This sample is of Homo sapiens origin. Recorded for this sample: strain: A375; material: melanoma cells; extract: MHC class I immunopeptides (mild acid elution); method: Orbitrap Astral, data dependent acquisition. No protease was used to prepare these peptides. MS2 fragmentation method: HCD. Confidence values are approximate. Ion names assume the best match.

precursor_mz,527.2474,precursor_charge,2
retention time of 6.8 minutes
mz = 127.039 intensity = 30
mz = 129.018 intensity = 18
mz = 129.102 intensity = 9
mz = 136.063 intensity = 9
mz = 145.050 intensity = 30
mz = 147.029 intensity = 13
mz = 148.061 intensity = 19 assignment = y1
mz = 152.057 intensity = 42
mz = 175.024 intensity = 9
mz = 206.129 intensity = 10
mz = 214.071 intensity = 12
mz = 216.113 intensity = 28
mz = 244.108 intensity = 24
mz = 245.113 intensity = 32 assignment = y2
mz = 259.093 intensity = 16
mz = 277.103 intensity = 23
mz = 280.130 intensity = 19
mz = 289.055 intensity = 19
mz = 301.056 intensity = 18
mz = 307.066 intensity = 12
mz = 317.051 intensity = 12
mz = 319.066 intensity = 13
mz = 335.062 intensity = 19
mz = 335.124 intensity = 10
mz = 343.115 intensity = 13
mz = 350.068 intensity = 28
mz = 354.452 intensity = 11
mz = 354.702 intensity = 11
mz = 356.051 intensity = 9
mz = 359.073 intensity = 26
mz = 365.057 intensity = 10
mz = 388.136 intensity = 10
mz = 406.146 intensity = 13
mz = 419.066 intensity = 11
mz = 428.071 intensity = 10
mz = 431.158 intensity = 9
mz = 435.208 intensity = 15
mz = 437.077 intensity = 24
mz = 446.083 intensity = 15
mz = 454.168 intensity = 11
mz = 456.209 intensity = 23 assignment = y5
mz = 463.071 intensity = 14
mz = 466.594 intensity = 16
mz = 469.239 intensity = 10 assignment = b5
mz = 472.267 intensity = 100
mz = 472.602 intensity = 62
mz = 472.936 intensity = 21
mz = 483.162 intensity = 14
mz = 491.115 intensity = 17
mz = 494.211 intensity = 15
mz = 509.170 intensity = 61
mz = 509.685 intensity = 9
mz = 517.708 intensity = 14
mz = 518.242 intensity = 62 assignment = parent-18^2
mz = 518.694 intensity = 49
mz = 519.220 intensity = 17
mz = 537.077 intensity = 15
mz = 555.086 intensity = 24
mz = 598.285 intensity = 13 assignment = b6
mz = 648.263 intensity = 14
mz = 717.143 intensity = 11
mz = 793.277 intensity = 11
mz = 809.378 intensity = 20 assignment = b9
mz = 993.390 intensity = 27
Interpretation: PGKGEEGPGPE
Estimated probability: 0.90
Runners-up: none in contention
Modifications: none
Monoisotopic mass: 1052.4775 Da
Error: +2.6 ppm
Backbone bonds with an ion: 4 of 10
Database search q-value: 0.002
From protein: Uncharacterized protein C6orf136 (C6orf136, Q5SQH8)
Organism: Homo sapiens
Observed mass: 1052.480 Da
Order not shown by the fragments: P1-E5, G7-G9